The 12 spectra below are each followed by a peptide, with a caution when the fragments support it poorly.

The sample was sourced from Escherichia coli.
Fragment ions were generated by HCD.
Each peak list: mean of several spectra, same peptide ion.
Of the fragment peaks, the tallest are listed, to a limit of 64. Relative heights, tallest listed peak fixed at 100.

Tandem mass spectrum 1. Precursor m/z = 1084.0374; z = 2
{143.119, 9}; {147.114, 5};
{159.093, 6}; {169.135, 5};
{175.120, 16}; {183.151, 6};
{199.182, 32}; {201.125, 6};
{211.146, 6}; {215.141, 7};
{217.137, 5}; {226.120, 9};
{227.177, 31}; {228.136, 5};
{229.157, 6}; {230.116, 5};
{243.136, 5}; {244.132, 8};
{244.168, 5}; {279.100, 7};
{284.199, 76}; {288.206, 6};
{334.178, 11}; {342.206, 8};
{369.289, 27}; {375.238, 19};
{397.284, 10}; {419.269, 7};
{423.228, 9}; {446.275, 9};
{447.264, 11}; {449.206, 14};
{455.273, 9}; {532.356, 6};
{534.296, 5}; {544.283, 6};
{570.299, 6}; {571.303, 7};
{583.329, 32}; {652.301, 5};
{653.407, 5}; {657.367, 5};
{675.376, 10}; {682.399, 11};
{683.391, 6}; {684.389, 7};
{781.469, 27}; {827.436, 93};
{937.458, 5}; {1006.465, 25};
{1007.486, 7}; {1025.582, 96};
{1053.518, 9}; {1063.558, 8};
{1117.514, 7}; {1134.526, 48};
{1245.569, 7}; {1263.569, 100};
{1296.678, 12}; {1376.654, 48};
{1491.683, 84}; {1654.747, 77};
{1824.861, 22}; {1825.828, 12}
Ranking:
  LLGLYDIEQC[+57.0215]WVC[+57.0215]AASLR 0.90
Calculated monoisotopic mass: 2166.0602 Da | Bond coverage: 8 of 17 | Protein: Protein TusC (tusC, P45531) | Protein's organism: Escherichia coli
Ion assignments: 284.199: b3, 199.182: a2, 227.177: b2, 369.289: a4, 375.238: y3, 175.120: y1, 675.376: b6, 397.284: b4, 446.275: y4, 159.093: immonium W, 288.206: y2, 657.367: b6-H2O

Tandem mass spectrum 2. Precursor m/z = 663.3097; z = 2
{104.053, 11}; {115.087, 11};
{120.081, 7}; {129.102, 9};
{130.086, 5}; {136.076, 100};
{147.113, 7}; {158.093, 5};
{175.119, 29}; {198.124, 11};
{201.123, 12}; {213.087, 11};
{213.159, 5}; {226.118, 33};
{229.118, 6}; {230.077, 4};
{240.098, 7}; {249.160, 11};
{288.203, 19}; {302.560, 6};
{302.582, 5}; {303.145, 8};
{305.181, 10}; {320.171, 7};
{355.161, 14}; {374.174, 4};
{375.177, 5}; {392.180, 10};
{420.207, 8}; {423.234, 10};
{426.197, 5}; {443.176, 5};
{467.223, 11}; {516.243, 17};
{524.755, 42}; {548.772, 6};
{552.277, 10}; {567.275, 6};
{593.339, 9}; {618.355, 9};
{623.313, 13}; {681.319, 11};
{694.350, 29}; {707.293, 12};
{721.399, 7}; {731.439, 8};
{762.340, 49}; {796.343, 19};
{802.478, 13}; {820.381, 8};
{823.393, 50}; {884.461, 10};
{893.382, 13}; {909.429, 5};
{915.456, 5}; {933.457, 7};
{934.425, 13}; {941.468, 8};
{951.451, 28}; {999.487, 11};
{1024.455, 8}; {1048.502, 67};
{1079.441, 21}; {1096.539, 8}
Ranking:
  [+43.0058]-DAPDYQYLAAR 0.99
Calculated monoisotopic mass: 1324.6048 Da | Bond coverage: 6 of 10 | Protein: Ribonucleoside-diphosphate reductase 1 subunit alpha (nrdA, P00452) | Protein's organism: Escherichia coli
Ion assignments: 136.076: immonium Y, 175.119: y1, 999.487: y8, 884.461: y7, 593.339: y5, 1096.539: y9, 721.399: y6, 548.772: y9 2+, 158.093: y1-NH3, 230.077: b2

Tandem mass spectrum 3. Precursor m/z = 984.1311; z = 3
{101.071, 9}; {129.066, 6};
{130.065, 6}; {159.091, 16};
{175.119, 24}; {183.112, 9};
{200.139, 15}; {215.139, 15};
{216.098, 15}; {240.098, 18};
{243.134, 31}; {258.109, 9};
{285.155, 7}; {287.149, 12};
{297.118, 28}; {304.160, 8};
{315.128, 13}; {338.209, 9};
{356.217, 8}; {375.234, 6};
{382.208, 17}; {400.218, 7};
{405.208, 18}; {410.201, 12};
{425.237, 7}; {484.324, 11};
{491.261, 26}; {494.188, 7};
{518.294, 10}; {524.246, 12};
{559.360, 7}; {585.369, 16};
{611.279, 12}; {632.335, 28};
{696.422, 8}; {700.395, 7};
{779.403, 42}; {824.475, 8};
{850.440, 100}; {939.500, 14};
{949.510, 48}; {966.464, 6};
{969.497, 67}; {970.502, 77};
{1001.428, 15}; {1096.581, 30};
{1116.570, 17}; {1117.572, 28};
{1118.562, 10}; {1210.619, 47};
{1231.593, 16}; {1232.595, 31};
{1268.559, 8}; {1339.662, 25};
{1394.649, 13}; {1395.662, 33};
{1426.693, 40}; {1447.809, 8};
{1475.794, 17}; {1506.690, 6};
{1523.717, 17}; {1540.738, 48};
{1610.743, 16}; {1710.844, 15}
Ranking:
  C[+125.0477]TNPQWKEQGLNSENFVAFNLTER 0.99
Calculated monoisotopic mass: 2949.3716 Da | Bond coverage: 14 of 23 | Protein: Phosphoenolpyruvate carboxykinase (ATP) (pckA, P22259) | Protein's organism: Escherichia coli
Ion assignments: 850.440: y7, 949.510: y8, 1540.738: y13, 1210.619: y10, 779.403: y6, 1426.693: y12, 1096.581: y9, 632.335: y5, 297.118: internal EQG-H2O, 1339.662: y11, 175.119: y1, 405.208: y3, 240.098: internal EQ-H2O, 1523.717: y13-NH3, 159.091: immonium W, 215.139: internal LT, 216.098: internal TN, 1710.844: y15, 315.128: internal EQG, 518.294: y4, 101.071: immonium Q, 258.109: internal EQ, 304.160: y2, 285.155: internal GLN, 1506.690: b12-H2O

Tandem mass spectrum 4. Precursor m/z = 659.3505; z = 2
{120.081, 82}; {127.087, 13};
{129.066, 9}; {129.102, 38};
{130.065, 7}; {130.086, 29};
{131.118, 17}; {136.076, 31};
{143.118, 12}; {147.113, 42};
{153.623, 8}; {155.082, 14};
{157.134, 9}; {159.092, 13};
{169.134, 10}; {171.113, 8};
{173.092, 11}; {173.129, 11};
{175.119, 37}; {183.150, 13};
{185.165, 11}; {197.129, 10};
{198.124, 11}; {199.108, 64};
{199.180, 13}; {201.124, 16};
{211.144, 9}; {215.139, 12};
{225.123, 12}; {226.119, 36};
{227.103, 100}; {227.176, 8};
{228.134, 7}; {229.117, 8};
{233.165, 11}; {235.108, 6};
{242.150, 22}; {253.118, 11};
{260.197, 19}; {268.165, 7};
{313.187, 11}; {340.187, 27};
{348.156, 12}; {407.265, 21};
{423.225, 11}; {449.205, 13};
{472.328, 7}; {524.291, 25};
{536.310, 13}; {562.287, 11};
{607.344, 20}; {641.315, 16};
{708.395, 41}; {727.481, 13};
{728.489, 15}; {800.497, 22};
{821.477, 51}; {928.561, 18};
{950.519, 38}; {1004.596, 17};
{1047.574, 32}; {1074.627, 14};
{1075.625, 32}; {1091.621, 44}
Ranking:
  [+27.9949]-ELPELTAEFIK 0.99
Calculated monoisotopic mass: 1316.6864 Da | Bond coverage: 9 of 10 | Protein: Trigger factor (tig, P0A850) | Protein's organism: Escherichia coli
Ion assignments: 120.081: immonium F, 821.477: y7, 147.113: y1, 708.395: y6, 950.519: y8, 129.102: y1-H2O, 1047.574: y9, 130.086: y1-NH3, 340.187: a3, 524.291: y9 2+, 407.265: y3, 607.344: y5, 260.197: y2, 641.315: internal PELTAE, 449.205: internal TAEF, 536.310: y4, 348.156: internal AEF, 253.118: b2-H2O

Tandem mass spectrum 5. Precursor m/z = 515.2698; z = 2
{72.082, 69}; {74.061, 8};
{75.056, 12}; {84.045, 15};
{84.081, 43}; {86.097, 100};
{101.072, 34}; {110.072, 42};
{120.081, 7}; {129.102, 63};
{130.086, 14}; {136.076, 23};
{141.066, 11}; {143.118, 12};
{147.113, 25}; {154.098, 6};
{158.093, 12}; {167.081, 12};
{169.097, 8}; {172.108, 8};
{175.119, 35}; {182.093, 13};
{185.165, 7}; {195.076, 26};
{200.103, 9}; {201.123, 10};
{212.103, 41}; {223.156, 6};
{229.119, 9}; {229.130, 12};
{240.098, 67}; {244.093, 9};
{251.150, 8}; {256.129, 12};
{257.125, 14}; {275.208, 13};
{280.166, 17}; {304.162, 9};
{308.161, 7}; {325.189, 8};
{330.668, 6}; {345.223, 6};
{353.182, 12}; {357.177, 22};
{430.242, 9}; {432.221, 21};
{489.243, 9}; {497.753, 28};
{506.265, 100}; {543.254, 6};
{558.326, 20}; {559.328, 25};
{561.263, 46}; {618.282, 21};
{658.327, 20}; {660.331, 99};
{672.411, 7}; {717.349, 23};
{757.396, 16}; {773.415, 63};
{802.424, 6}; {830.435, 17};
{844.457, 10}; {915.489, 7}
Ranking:
  [+57.0215]-QAIVEQER 0.99
Calculated monoisotopic mass: 1028.5251 Da | Bond coverage: 7 of 7 | Protein: 5-methyltetrahydropteroyltriglutamate--homocysteine methyltransferase (metE, P25665) | Protein's organism: Escherichia coli
Ion assignments: 86.097: immonium L/I, 506.265: precursor-H2O 2+, 660.331: y5, 72.082: immonium V, 240.098: b2-NH3, 773.415: y6, 561.263: y4, 175.119: y1, 101.072: immonium Q, 357.177: internal VEQ, 432.221: y3, 84.045: immonium E-H2O, 257.125: b2, 353.182: b3-NH3, 158.093: a1, 229.130: a2, 201.123: internal VE-CO, 844.457: y7, 229.119: internal VE, 304.162: y2, 330.668: y5 2+, 543.254: y4-H2O

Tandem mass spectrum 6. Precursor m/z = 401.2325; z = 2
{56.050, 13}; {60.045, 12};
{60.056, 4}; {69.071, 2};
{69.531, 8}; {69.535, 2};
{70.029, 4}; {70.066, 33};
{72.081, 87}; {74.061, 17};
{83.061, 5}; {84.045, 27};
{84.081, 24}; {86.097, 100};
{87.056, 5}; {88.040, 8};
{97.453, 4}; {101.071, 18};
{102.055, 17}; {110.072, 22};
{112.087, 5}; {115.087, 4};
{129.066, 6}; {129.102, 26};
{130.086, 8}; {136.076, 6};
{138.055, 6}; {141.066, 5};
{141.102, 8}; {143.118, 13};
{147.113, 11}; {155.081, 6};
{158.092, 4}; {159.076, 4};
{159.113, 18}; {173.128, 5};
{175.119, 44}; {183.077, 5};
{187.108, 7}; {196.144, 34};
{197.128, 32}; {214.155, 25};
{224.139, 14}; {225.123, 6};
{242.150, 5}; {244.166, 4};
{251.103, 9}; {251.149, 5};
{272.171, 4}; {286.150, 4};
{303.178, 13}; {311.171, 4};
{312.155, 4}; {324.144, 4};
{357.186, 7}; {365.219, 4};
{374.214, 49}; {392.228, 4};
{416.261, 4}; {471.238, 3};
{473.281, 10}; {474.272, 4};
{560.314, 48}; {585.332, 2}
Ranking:
  QLSVAQR 0.99
Calculated monoisotopic mass: 800.4505 Da | Bond coverage: 5 of 6 | Protein: Bifunctional uridylyltransferase/uridylyl-removing enzyme (glnD, P27249) | Protein's organism: Escherichia coli
Ion assignments: 86.097: immonium L/I, 72.081: immonium V, 374.214: y3, 560.314: y5, 175.119: y1, 84.045: immonium Q-NH3, 214.155: a2, 101.071: a1, 159.113: internal SV-CO, 224.139: b2-H2O, 303.178: y2, 60.045: immonium S, 473.281: y4, 187.108: internal SV, 357.186: y3-NH3, 225.123: b2-NH3, 242.150: b2, 112.087: immonium R-NH3, 312.155: b3-NH3, 286.150: y2-NH3, 311.171: b3-H2O, 158.092: y1-NH3, 392.228: precursor-H2O 2+

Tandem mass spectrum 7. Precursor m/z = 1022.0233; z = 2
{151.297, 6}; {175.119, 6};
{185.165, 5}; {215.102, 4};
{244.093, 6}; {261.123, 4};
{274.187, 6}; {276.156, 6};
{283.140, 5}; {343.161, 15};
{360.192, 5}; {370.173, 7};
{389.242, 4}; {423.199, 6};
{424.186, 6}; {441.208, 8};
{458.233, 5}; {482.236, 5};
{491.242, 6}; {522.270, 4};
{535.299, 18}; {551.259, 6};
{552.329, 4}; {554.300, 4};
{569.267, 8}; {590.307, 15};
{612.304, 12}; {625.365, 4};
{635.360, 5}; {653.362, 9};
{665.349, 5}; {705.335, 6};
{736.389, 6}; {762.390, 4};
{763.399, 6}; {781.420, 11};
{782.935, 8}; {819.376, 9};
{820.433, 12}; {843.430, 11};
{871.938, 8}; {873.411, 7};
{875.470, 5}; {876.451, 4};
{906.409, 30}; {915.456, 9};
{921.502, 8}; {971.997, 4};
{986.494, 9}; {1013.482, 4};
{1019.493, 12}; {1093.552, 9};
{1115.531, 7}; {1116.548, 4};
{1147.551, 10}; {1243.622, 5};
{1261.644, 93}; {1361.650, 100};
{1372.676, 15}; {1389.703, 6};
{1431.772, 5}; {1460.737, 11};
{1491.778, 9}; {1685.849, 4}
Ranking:
  VLSGPQAQPAGDK[+58.0055]AEFIEK 0.90
Calculated monoisotopic mass: 2042.0320 Da | Bond coverage: 6 of 18 | Protein: 6-phosphogluconate dehydrogenase, decarboxylating (gnd, P00350) | Protein's organism: Escherichia coli
Ion assignments: 1372.676: y12-H2O, 781.420: b8, 653.362: b7, 370.173: internal SGPQ, 276.156: y2, 736.389: y6, 244.093: internal AGD, 665.349: y5, 185.165: a2, 283.140: internal GPQ, 625.365: a7, 522.270: internal PQAQP, 389.242: y3

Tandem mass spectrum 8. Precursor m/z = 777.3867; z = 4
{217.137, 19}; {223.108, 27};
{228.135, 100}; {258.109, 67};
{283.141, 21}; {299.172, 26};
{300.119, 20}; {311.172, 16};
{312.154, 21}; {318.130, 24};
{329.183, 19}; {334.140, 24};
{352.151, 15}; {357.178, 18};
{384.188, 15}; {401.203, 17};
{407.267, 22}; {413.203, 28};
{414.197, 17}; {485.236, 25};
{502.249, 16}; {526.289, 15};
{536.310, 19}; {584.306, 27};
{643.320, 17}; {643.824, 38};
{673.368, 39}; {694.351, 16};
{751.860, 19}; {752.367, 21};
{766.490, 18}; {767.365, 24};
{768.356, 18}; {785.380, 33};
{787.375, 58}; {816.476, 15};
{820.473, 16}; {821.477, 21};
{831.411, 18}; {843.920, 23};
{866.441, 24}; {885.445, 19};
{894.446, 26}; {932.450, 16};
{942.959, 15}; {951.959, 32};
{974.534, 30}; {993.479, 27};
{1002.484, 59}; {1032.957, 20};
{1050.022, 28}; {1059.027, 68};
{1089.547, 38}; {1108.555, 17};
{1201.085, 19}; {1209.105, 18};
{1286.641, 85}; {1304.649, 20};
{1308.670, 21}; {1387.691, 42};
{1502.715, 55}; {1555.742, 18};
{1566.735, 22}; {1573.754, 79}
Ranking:
  NIADAVNSVLTDTIA[+42.0470]DM[+15.9949]SQDTSIHEFIK 0.90
Calculated monoisotopic mass: 3105.5176 Da | Bond coverage: 11 of 27 | Protein: Uncharacterized lipoprotein YajG (yajG, P0ADA5) | Protein's organism: Escherichia coli
Ion assignments: 228.135: b2, 1286.641: y11-H2O, 258.109: internal ADA, 1502.715: y13-CH4SO, 1387.691: y12-CH4SO, 673.368: y5, 643.824: y11-H2O 2+, 785.380: b8, 974.534: y8, 584.306: b6, 299.172: b3, 485.236: b5, 866.441: b9-H2O, 767.365: b8-H2O, 318.130: internal TDT, 407.267: y3, 300.119: internal TDT-H2O, 1304.649: y11, 536.310: y4, 768.356: b8-NH3, 357.178: internal ADAV, 414.197: b4

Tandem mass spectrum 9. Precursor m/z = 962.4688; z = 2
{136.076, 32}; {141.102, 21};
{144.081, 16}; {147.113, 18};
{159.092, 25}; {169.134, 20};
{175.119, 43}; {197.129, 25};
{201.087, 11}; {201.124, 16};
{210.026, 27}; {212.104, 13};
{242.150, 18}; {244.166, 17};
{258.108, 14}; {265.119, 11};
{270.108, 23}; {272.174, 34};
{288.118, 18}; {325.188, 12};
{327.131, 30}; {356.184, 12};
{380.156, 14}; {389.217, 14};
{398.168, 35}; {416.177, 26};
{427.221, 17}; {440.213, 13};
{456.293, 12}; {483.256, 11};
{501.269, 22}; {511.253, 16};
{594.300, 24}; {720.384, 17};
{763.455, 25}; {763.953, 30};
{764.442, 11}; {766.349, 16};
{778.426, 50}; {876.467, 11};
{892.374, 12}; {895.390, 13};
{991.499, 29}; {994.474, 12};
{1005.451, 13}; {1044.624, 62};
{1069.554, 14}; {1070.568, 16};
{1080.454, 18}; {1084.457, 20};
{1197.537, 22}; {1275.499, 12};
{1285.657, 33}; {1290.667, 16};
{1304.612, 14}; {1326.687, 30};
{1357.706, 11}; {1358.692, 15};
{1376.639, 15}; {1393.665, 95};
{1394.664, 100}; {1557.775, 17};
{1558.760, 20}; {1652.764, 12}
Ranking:
  ASEAGIPVICYNTCINQK 0.60
Ion assignments: 398.168: b5-H2O, 136.076: immonium Y, 416.177: b5, 270.108: b3-H2O, 147.113: y1, 288.118: b3, 511.253: b6-H2O, 389.217: y3

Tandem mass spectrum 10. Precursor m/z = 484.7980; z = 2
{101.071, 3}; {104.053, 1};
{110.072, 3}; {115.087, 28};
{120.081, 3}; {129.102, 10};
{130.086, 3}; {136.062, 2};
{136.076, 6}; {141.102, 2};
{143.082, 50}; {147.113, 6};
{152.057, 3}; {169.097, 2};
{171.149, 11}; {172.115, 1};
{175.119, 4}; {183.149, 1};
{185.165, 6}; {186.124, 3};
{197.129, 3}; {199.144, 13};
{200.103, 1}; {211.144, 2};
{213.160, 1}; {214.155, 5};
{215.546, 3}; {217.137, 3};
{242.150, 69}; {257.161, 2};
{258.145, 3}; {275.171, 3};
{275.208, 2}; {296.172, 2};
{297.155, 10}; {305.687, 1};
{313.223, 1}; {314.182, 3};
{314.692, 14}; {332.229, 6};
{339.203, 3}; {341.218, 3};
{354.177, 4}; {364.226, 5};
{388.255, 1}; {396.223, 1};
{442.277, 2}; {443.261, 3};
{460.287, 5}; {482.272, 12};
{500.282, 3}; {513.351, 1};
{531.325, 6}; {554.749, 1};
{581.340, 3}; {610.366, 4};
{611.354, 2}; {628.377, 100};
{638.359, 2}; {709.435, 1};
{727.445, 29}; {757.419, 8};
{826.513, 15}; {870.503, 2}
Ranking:
  [+43.0058]-VVVPAQGKK 0.99
Calculated monoisotopic mass: 967.5815 Da | Bond coverage: 8 of 8 | Protein: Isocitrate dehydrogenase [NADP] (icd, P08200) | Protein's organism: Escherichia coli
Ion assignments: 628.377: y6, 242.150: b2, 143.082: b1, 727.445: y7, 115.087: a1, 826.513: y8, 314.692: y6 2+, 199.144: internal VV, 482.272: internal PAQGK, 171.149: internal VV-CO, 297.155: internal PAQ, 129.102: y1-H2O, 147.113: y1, 531.325: y5, 332.229: y3, 364.226: y7 2+, 460.287: y4, 214.155: a2, 354.177: internal PAQG, 341.218: b3, 443.261: y4-NH3, 314.182: internal QGK, 130.086: y1-NH3, 101.071: immonium Q, 186.124: internal GK, 197.129: internal VP, 169.097: internal PA, 141.102: internal PA-CO, 611.354: y6-NH3, 442.277: y4-H2O, 275.208: y2, 396.223: internal VPAQ, 200.103: internal AQ, 313.223: a3

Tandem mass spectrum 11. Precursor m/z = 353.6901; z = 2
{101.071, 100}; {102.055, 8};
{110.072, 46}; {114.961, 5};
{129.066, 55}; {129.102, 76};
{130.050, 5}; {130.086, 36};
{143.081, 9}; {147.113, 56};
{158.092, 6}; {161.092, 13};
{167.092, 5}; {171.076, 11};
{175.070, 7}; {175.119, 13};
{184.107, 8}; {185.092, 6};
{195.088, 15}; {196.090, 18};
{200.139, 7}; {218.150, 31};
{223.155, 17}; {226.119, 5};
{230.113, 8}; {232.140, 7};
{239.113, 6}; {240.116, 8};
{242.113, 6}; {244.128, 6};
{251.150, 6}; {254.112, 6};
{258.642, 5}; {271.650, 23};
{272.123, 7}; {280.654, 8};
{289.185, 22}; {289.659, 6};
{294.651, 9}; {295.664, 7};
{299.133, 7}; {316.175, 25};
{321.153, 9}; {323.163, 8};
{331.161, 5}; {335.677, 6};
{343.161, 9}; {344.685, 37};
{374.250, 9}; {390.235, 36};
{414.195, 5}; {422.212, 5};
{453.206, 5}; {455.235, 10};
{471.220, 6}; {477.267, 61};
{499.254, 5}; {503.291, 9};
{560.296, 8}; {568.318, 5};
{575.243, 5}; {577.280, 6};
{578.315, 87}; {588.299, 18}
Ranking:
  GATSTAAK 0.99
Calculated monoisotopic mass: 705.3657 Da | Bond coverage: 6 of 7 | Protein: N-acetylmuramoyl-L-alanine amidase AmiC (amiC, P63883) | Protein's organism: Escherichia coli
Ion assignments: 101.071: a2, 578.315: y6, 129.102: y1-H2O, 477.267: y5, 147.113: y1, 129.066: b2, 344.685: precursor-H2O 2+, 390.235: y4, 130.086: y1-NH3, 218.150: y2, 316.175: y7-H2O 2+, 289.185: y3, 143.081: internal AA, 230.113: b3, 280.654: y6-H2O 2+, 299.133: b4-H2O, 200.139: y2-H2O, 471.220: b6-H2O, 289.659: y6 2+, 244.128: internal TAA, 331.161: internal STAA, 226.119: internal TAA-H2O

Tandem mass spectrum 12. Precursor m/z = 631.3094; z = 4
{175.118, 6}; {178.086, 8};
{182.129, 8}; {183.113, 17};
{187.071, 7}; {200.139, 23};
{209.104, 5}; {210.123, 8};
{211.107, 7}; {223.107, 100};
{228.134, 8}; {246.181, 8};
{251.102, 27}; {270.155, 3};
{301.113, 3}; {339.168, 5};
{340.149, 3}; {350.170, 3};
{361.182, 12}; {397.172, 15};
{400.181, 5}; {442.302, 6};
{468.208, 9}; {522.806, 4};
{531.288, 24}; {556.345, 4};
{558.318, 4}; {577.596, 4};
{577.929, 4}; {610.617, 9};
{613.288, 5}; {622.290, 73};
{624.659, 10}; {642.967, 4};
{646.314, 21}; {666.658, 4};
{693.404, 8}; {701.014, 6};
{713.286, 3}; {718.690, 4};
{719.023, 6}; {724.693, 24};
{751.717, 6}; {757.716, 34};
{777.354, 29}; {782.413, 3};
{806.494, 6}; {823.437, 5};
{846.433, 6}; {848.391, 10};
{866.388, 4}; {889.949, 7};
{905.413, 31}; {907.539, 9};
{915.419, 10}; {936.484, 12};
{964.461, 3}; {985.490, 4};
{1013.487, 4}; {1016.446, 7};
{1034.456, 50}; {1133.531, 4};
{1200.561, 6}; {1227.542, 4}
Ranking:
  SYVAN[+0.9840]DPEKASDEAHTIHNPVVK 0.99
Calculated monoisotopic mass: 2521.2085 Da | Bond coverage: 12 of 22 | Protein: Sec-independent protein translocase protein TatB (tatB, P69425) | Protein's organism: Escherichia coli
Ion assignments: 223.107: a2, 251.102: b2, 936.484: y17 2+, 624.659: y17 3+, 915.419: b17 2+, 907.539: y8, 610.617: b17 3+, 693.404: y6, 246.181: y2, 442.302: y4, 806.494: y7, 823.437: y15 2+, 556.345: y5, 522.806: y9 2+, 985.490: y18-NH3 2+, 558.318: y10 2+, 350.170: b3